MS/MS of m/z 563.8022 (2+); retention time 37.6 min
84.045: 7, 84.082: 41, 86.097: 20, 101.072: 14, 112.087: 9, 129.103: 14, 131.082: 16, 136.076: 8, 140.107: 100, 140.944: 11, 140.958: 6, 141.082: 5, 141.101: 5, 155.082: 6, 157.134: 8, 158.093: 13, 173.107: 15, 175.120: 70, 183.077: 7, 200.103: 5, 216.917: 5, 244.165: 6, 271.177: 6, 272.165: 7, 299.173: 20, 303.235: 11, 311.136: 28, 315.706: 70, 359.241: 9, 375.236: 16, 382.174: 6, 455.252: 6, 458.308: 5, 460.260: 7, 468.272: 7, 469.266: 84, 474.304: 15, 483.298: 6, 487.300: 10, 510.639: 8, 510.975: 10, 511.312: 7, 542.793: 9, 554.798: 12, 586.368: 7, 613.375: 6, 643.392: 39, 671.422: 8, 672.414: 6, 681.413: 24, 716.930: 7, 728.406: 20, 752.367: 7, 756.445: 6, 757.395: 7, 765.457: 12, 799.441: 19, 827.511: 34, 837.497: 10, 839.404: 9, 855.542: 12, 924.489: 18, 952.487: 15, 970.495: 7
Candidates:
#1 [Gln->pyro-Glu]-QAQADRVSLR (very strong)
PTMs: cyclisation to pyroglutamate on the N-terminus
Elemental formula: C46H79N17O16
Calculated monoisotopic mass: 1125.5891 Da
Precursor mass error: +0.7 ppm
Cleavages seen: 8 of 9
From protein: HLA class I histocompatibility antigen, C alpha chain (HLA-C, P10321)
Measured neutral mass: 1125.590 Da
What each peak is: a1 (84.045), L/I immonium (86.097), Q immonium (101.072), R-NH3 immonium (112.087), a2 (155.082), y1-NH3 (158.093), y1 (175.120), b2 (183.077), y2-NH3 (271.177), b3 (311.136), y5²⁺ (315.706), y3 (375.236), b4 (382.174), y4 (474.304), precursor-H2O²⁺ (554.798), y5-NH3 (613.375), y6-NH3 (728.406), b7 (752.367), y7-NH3 (799.441), b8 (839.404), a9 (924.489), b9 (952.487)

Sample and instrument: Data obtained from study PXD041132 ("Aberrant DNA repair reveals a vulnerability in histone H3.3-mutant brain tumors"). The sample was prepared from Homo sapiens. Sample conditions: strain: U2OS; material: cells (histone gel bands from total extract). Proteins were cut into peptides with trypsin. Mass spectrometer: Q Exactive HF. Fragmentation method: HCD.